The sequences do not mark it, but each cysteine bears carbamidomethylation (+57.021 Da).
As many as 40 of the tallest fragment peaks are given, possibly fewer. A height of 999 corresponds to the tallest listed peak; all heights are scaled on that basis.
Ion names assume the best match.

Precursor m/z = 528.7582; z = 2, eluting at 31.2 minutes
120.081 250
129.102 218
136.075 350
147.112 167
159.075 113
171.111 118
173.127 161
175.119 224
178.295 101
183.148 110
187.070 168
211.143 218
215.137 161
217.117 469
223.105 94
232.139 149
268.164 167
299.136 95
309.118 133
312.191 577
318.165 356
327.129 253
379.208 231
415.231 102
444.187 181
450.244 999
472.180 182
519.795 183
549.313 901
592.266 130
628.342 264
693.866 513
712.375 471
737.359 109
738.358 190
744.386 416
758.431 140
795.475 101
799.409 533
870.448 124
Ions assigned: y(1) (175.119); y(2) (232.139); y(3) (379.208); y(4) (450.244); y(5) (549.313); y(6) (712.375); y(7) (799.409); y(8) (870.448); b(2) (187.070); b(4)-H2O (327.129); a(2) (159.075); internal VA (171.111); Imm-F (120.081); Imm-Y (136.075)
Proposed sequence: EGASYVAFGR, 0.99
Modified residues: none; Chemical formula: C47H69N13O15; Monoisotopic mass: 1055.5036 Da; Share of listed intensity explained: 47%; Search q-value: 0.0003; Observed mass: 1055.502 Da

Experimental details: enzyme=trypsin. Setup: LTQ Orbitrap Elite, HCD.